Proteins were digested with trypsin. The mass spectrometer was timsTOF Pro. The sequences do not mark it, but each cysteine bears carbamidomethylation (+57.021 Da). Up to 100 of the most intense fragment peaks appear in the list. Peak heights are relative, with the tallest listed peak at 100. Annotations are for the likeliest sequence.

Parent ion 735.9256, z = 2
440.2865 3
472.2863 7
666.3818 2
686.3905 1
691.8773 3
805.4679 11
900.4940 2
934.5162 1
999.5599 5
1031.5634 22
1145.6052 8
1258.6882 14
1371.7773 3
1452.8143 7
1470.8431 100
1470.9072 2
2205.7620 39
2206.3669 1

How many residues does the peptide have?
It has 13 residues.

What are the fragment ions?
472.2863 (y4) | 805.4679 (y7 +PHV) | 934.5162 (y8 +E) | 1031.5634 (y9 +P) | 1145.6052 (y10 +N) | 1258.6882 (y11 +L) | 1371.7773 (y12 +I) | 686.3905 (y12++) | 440.2865 (b4) | 666.3818 (b6 +PE) | 900.4940 (b8 +PH) | 999.5599 (b9 +V) | 1470.8431 (precursor)

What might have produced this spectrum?
VILNPEPHVPLSR, near certain, 99%

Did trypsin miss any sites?
No site was missed.

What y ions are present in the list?
y4, y7, y8, y9, y10, y11 and y12.

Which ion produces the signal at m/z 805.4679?
m/z 805.4679 represents y7, namely the last 7 residues (PHVPLSR), charge 1+.